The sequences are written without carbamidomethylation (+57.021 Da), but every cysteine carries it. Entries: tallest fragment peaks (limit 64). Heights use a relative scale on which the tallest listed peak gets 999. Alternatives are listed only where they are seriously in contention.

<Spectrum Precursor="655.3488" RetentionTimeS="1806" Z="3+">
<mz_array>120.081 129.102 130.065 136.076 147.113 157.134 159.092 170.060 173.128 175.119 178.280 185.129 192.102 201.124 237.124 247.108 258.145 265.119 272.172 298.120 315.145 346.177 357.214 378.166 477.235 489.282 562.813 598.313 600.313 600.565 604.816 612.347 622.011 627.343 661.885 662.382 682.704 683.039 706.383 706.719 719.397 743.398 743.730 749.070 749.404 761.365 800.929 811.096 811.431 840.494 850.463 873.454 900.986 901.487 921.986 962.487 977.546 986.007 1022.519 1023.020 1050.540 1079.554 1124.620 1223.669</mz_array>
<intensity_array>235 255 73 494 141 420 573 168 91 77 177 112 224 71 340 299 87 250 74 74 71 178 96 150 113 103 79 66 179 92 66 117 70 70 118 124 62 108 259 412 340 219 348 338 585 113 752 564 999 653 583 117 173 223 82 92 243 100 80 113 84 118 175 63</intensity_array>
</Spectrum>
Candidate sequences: {"YTVYDVVFHPEALALAR": "99%"}
Formula: C93H138N22O25
Calculated monoisotopic mass: 1963.0203 Da
Cleavages seen: 10 of 16
Measured neutral mass: 1963.025 Da
Annotated peaks: F immonium (120.081), Y immonium (136.076), y1 (175.119), a2 (237.124), b2-H2O (247.108), b2 (265.119), b3-H2O (346.177), int VYD (378.166), int VYDV (477.235), y9^2 (489.282), y10^2 (562.813), y11^2 (612.347), y12^2 (661.885), y12^2 isotope (662.382), y13^2 (719.397), y14^2 (800.929), y8 (840.494), y15^2 (850.463), y16^2 (900.986), y16^2 isotope (901.487), y9 (977.546), y10 (1124.620)

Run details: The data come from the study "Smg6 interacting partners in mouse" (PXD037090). The specimen is from Mus musculus. Sample details: material: chromatoid body from testis; genotype: Smg6 germ-cell conditional knockout (Ngn3-Cre); extract: DDX4 immunoprecipitation (chromatoid body isolation). Proteins were subjected to digestion with trypsin. The instrument in this experiment was LTQ Orbitrap Elite; ions were fragmented by HCD.